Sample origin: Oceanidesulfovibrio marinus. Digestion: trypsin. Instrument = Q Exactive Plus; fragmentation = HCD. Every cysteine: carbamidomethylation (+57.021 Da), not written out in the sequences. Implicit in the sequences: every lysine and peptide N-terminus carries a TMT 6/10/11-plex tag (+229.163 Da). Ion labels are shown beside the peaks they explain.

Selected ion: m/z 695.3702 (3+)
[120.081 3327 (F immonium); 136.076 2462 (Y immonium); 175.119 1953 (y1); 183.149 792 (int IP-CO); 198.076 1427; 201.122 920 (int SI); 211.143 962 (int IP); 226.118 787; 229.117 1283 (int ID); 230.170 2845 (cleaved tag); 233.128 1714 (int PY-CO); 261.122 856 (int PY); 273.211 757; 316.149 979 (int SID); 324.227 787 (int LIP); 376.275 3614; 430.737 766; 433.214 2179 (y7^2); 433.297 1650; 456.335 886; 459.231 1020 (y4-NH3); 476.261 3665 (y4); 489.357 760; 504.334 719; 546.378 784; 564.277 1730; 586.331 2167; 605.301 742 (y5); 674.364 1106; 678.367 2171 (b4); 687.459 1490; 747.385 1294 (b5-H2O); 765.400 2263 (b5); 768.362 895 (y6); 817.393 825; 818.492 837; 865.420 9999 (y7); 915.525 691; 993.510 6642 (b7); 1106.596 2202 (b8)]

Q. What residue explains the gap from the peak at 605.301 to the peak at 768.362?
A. Delta = 163.061; match: tyrosine (Y) (residue mass 163.063).

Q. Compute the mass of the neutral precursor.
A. Computed: 2083.089 Da. Method: (m/z − 1.00728) × 3.

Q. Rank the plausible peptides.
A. FTAESIDLIPYEPGFR, very strong, 99%

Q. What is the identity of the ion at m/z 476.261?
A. Peak at m/z 476.261, assigned y4: the last 4 residues (PGFR), charge 1+.

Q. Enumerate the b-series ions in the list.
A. b4, b5, b7 and b8.